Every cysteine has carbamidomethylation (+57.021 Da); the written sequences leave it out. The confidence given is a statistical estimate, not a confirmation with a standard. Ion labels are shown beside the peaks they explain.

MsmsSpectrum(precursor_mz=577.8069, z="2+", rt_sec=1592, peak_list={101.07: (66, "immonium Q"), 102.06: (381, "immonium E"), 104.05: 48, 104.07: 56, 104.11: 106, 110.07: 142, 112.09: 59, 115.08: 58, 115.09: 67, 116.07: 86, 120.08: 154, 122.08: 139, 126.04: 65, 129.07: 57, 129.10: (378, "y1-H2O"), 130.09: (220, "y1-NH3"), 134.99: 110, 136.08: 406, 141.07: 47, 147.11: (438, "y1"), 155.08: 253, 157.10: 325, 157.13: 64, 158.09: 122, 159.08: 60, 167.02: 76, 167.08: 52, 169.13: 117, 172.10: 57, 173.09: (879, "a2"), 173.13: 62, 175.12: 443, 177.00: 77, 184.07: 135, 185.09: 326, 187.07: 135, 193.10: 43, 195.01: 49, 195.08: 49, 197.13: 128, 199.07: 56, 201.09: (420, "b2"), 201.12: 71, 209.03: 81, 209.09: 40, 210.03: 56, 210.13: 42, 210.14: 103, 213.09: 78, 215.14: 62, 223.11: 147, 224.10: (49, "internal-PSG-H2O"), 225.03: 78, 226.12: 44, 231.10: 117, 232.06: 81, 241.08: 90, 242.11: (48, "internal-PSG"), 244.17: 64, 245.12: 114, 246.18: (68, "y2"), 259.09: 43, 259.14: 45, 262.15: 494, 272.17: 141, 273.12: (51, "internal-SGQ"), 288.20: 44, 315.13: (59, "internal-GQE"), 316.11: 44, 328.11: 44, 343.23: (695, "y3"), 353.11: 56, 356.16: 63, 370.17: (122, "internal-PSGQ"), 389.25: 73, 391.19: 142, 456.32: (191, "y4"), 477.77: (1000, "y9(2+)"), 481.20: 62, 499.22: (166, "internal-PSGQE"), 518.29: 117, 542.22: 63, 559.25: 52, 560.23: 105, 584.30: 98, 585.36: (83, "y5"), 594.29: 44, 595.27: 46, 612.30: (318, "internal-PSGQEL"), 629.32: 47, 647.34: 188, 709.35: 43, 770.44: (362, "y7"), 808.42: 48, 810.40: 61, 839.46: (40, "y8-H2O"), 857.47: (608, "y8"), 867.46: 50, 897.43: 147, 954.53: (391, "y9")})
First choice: AEPSGQELPVK
Estimated confidence: 99%
Modifications: none
Molecular formula: C50H83N13O18
Calculated monoisotopic mass: 1153.5979 Da
Bond coverage: 8 of 10
Measured neutral mass: 1153.599 Da
Order not shown by the fragments: A1-E2, G5-Q6
Probable second peptide in the scan: EESYEETIR/2 at m/z 578.26, with y1 at 175.12; b2 at 259.09; y2 at 288.20; y3 at 389.25; y4 at 518.29; y5 at 647.34; y6 at 810.40; y7 at 897.43

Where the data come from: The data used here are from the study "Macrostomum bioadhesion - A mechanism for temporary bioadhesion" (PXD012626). Origin (species): Macrostomum lignano. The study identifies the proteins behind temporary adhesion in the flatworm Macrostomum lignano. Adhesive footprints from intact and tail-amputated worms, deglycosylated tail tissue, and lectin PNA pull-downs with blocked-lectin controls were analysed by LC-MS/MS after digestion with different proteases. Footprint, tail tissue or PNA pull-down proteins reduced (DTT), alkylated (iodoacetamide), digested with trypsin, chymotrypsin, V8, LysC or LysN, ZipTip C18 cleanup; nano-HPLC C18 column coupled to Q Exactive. Experimental condition: strain: DV1. enzyme=trypsin. Setup: Q Exactive, HCD.